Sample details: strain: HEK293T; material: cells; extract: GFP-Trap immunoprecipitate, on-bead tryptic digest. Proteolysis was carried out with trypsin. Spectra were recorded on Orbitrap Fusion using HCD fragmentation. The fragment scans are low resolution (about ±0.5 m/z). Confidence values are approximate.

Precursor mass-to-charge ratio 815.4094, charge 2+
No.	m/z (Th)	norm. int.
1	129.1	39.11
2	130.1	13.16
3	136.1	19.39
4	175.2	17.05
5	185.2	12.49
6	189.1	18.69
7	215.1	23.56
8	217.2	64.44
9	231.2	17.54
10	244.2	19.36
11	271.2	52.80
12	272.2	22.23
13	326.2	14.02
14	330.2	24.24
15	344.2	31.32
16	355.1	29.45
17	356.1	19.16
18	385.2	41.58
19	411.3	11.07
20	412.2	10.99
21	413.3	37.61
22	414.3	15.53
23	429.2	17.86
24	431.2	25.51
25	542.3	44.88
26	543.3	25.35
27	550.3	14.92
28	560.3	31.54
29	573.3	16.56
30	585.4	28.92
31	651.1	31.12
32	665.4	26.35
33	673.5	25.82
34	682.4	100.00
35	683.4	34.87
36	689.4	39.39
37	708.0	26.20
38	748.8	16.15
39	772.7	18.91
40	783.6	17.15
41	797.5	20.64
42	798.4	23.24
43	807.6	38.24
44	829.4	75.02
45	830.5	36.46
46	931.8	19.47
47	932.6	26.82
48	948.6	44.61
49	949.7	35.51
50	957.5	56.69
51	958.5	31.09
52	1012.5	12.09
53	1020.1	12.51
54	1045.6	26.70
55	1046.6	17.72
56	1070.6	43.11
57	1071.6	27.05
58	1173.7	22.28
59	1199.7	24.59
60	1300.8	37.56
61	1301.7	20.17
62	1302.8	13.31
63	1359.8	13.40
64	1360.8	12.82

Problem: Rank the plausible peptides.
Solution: SEITELKFPSINHD
Probability: 99%

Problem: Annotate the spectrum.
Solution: 189.1 a2, 217.2 b2, 271.2 y2, 330.2 b3, 385.2 y3, 413.3 b4-H2O, 431.2 b4, 542.3 b5-H2O, 560.3 b5, 585.4 y5, 651.1 y11++, 665.4 y6-NH3, 673.5 b6, 682.4 y6, 683.4 y6 M+1, 783.6 b7-H2O, 829.4 y7, 830.5 y7 M+1, 948.6 b8, 957.5 y8, 958.5 y8 M+1, 1045.6 b9, 1046.6 b9 M+1, 1070.6 y9, 1071.6 y9 M+1, 1199.7 y10, 1300.8 y11, 1301.7 y11 M+1, 1359.8 b12, 1360.8 b12 M+1

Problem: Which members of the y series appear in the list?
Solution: y2, y3, y5, y6, y7, y8, y9, y10 and y11.

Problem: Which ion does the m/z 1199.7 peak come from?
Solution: The signal at m/z 1199.7 is annotated y10: the last 10 residues (ELKFPSINHD), charge 1+.